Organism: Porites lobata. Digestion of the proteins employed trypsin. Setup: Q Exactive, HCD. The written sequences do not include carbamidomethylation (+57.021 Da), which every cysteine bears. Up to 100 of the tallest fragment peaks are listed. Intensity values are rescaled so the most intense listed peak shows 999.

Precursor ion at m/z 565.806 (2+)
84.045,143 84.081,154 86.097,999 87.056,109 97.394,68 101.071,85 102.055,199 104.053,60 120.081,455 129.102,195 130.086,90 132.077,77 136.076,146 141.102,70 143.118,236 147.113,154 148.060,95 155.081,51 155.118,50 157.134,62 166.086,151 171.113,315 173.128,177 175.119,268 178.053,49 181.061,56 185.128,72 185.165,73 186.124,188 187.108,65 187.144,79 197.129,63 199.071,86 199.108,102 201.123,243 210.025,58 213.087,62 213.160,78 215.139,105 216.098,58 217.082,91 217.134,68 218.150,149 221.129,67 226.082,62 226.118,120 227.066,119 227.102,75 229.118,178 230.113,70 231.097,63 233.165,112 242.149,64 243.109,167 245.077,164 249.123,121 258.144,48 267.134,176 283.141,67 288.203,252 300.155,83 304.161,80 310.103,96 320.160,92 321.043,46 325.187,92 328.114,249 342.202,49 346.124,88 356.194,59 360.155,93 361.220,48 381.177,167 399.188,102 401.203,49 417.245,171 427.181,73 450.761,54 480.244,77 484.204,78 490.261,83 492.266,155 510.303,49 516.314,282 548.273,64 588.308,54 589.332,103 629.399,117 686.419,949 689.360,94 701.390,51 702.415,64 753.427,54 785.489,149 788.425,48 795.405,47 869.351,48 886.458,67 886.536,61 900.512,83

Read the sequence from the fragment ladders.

From precursor m/z 565.806 and charge 2+, the neutral mass comes to 1129.597 Da.

y ladder as read from the C-terminus, with water plus a proton (19.018) as the base:
y1 175.119: +156.101 = R
y2 304.161: +129.042 = E
y3 417.245: +113.084 = L/I
y4 516.314: +99.069 = V
y5 629.399: +113.085 = L/I
y6 686.419: +57.020 = G
y7 785.489: +99.070 = V
y8 886.536: +101.047 = T
Subtracting the last y ion from MH+: 244.07 = maybe D + E, or M(+15.99) + P; order not shown

From the N-terminus, the b series, with one proton (1.007) as its origin:
b2 245.077: +244.070 = maybe D + E, or M(+15.99) + P; order not shown
b3 346.124: +101.047 = T

Combined: {244.070}TVGLVLER. These steps give only the mass of each gap. Each L may be isoleucine.

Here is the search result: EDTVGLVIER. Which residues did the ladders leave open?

ED accounts for the 244.070 gap (calc. 244.070).
The whole peptide comes to 1129.598 Da, against 1129.597 measured.

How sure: 99%
Marked peaks: 84.045 (immonium E-18); 86.097 (immonium L/I); 102.055 (a(1)); 175.119 (y(1)); 217.082 (a(2)); 227.066 (b(2)-18); 245.077 (b(2)); 258.144 (int(TVG)); 304.161 (y(2)); 328.114 (b(3)-18); 342.202 (int(VIE)); 346.124 (b(3)); 417.245 (y(3)); 427.181 (b(4)-18); 484.204 (b(5)-18); 516.314 (y(4)); 629.399 (y(5)); 686.419 (y(6)); 785.489 (y(7)); 886.536 (y(8))